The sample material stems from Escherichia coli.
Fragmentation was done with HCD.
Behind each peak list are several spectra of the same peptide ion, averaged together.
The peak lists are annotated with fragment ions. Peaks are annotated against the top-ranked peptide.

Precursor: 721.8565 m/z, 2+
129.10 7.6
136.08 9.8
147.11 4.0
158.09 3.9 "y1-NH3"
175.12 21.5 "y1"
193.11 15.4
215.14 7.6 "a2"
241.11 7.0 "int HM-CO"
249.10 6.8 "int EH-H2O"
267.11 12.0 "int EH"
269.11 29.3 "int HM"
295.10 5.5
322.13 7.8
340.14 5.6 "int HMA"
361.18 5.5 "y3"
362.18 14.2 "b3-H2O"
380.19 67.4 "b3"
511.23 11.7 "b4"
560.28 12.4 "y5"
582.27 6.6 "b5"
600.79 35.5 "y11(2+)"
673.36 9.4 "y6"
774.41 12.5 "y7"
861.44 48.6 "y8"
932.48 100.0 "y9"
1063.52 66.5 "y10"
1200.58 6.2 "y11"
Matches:
  LEHMASTLAQGER (0.99)
Theoretical neutral mass: 1441.6984 Da | Backbone bonds with an ion: 9 of 12 | Source protein: Integration host factor subunit beta (ihfB, P0A6Y1) | Protein's organism: Escherichia coli | Order taken from the database: L1-E2, A9-Q10, G11-E12